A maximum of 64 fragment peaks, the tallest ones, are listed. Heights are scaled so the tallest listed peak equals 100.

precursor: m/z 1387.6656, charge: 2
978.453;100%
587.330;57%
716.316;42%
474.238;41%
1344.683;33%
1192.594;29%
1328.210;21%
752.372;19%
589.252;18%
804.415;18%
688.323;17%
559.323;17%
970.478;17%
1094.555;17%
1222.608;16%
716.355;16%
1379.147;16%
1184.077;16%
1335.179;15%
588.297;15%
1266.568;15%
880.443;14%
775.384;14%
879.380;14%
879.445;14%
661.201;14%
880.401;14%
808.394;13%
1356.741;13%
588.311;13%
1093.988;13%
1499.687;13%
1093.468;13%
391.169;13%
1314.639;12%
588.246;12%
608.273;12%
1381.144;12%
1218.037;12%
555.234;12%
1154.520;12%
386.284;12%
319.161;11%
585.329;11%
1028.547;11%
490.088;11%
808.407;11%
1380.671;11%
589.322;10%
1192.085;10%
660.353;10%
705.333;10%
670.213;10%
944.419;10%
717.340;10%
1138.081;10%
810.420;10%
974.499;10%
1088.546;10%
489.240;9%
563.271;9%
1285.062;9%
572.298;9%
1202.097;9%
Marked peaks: b8 (978.45), b6 (716.32), y21++ (1192.59), a6 (688.32), precursor-NH3++ (1379.15), y21-NH3++ (1184.08), internal-PEVYV (588.30), y7 (775.38), b7 (879.38), y13 (1499.69), y3 (319.16), y6 (660.35)
Best match: DQFPEVYVPTVFEN[Deamidated]YVADIEVDGK (long shot); DQFPEVYVPTVFENYVADIEVDGK selected as M+1 (long shot)
Precursor neutral mass: 2773.317 Da

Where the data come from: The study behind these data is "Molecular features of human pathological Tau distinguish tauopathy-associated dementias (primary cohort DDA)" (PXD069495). The sample was prepared from Homo sapiens. The sample: material: cerebral cortex; clinical group: Alzheimer disease; extract: sarkosyl-insoluble fraction. The digesting enzyme was trypsin. The spectra were recorded on timsTOF Pro.